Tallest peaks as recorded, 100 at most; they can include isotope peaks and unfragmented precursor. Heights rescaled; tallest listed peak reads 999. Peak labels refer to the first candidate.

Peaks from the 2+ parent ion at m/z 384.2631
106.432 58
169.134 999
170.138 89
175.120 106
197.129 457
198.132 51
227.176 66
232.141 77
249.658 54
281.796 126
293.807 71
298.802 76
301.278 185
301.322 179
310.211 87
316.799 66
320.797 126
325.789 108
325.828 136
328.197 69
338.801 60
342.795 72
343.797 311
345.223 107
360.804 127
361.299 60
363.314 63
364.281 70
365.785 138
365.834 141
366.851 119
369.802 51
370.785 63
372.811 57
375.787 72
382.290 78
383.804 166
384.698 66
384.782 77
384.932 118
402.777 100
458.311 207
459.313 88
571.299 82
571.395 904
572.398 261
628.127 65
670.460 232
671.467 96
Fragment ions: 169.13 a(2), 170.14 a(2) M+1, 175.12 y(1), 197.13 b(2), 198.13 b(2) M+1, 227.18 int(LL), 232.14 y(2), 310.21 b(3), 328.20 y(3)-NH3, 345.22 y(3), 458.31 y(4), 459.31 y(4) M+1, 571.40 y(5), 572.40 y(5) M+1, 670.46 y(6), 671.47 y(6) M+1
Proposed sequence: PVLLLGR (confidence 70%) or PVLILGR (confidence 25%)

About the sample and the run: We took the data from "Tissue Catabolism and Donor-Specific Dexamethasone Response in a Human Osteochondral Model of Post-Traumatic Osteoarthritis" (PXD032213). Origin (species): Homo sapiens. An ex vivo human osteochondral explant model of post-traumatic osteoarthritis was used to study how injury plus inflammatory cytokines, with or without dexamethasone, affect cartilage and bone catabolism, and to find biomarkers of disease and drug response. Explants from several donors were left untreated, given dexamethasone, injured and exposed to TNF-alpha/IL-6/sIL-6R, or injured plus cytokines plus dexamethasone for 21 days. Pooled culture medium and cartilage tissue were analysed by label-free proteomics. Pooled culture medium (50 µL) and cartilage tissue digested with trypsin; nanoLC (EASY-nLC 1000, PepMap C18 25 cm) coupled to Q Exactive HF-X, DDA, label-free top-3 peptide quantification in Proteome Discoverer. Peptides were produced with trypsin as the protease. Peptides were fragmented with HCD and the spectra were recorded on Q Exactive HF-X.